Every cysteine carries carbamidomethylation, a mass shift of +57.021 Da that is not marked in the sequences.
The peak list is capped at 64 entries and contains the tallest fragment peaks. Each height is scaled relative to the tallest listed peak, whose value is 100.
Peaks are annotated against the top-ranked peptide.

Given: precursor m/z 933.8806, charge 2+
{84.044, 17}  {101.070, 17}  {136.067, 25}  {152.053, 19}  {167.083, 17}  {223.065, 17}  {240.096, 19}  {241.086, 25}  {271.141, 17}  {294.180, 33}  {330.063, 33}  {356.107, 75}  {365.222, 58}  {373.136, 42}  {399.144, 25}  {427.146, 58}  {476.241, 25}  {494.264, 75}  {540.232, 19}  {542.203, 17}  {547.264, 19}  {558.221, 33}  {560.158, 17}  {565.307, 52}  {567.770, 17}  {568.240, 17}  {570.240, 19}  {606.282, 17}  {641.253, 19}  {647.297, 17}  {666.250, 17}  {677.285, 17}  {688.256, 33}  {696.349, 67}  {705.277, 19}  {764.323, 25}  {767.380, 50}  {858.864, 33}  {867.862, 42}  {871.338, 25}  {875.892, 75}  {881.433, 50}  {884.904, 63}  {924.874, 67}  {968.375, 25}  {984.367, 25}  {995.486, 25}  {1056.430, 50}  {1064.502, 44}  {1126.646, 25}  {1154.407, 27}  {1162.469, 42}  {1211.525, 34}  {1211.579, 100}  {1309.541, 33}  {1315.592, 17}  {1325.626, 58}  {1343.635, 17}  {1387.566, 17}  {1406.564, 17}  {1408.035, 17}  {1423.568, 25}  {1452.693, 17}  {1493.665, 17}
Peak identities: y2 +FK = 294.180; y3 +A = 365.222; y4 +E = 494.264; y5 +A = 565.307; y6 +M = 696.349; y7 +A = 767.380; y8 +N = 881.433; y9 +N = 995.486; y10 +S[+79.9663] = 1162.469; y11 +F = 1309.541; y12 +N = 1423.568; b3 +QED = 373.136; b5 +AN = 558.221; b6 +F = 705.277; y4-H2O = 476.241; y10-H3PO4 = 1064.502; y11-H3PO4 = 1211.579; y11-H3PO4++ = 606.282; y12-H3PO4 = 1325.626; y12-NH3 = 1406.564; b2-H2O = 240.096; b2-NH3 = 241.086; b3-NH3 = 356.107; b4-NH3 = 427.146; b6-NH3 = 688.256; b10-NH3 = 1154.407; a1 = 101.070; precursor-H3PO4++ = 884.904; precursor-H2O++ = 924.874
Top candidate: QEDANFS[+79.9663]NNAMAEAFK
Conf.: 99%
PTMs: phosphorylation on S7
Molecular formula: C75H112N21O31PS
Precursor mass error: +9.4 ppm
Share of listed intensity explained: 60%
Bonds covered: 12 of 15
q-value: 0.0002
Species: Escherichia coli
Precursor neutral mass: 1865.747 Da

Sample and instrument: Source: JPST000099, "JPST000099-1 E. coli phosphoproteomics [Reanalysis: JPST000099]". The sample under study is from Escherichia coli. The protein sample was treated with trypsin for digestion. The mass spectrometer was TripleTOF 5600.